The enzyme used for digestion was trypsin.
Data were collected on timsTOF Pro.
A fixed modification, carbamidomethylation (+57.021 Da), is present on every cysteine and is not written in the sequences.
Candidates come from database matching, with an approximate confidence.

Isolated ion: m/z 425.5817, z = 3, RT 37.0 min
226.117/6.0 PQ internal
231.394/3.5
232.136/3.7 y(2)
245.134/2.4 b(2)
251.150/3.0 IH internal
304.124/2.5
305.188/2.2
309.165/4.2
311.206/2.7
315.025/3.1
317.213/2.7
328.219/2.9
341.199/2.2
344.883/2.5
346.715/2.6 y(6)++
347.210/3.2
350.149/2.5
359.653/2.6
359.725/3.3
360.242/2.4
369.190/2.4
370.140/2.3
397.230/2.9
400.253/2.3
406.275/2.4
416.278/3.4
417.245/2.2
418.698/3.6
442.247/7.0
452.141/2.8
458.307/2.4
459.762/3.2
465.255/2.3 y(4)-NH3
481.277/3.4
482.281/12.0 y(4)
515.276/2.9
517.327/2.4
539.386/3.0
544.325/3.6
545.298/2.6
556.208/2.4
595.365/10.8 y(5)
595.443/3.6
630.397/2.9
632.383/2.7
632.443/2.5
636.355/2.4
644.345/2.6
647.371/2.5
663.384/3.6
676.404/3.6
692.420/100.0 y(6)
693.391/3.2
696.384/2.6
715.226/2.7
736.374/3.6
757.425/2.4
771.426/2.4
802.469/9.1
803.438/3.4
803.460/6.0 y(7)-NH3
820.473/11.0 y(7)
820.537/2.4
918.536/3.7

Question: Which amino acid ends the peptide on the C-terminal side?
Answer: R, that is, arginine.

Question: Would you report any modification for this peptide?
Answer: Nope.

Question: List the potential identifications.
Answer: {"MLLPQPLIHGR": "secure"}

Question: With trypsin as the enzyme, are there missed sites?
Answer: No missed cleavages.

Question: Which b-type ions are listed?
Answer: b2.